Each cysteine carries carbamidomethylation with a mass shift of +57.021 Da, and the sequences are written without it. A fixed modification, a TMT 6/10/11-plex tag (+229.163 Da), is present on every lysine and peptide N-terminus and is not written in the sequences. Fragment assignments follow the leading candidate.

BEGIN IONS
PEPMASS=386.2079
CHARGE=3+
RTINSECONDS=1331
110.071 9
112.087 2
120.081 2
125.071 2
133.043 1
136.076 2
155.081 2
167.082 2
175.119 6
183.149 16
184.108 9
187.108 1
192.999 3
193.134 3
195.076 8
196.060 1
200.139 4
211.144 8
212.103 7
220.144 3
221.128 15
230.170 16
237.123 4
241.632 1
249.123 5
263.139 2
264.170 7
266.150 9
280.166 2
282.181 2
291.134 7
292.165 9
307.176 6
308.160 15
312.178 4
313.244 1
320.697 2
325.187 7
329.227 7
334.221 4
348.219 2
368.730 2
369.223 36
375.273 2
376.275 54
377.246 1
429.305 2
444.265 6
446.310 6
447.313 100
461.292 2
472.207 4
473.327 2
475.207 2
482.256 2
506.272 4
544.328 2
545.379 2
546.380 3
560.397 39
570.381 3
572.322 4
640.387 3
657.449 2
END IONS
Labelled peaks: 175.119 -> y1 +R; 312.178 -> y2 +H; 472.207 -> y3 +C; 444.265 -> b2 +VD; 572.322 -> b3 +Q; 544.328 -> a3; 110.071 -> Imm-H; 112.087 -> Imm-R-17; 133.043 -> Imm-C(cam); 230.170 -> whole tag
Candidate peptides: {"VDQICHR": 0.90}
Modified residues: only the fixed ones
Formula: C45[13C]4H82N15[15N]O14S
Matched intensity: 11%
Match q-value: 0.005
Organism: Mus musculus

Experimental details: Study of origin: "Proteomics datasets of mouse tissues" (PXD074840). Taxon: Mus musculus. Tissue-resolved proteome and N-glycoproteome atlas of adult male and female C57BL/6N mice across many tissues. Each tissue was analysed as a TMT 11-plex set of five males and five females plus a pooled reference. Conditions of this sample: strain: C57BL/6N; sex: male and female mixed in TMT set. The digesting enzyme was trypsin. Mass spectrometer Orbitrap Exploris 240, fragmentation HCD.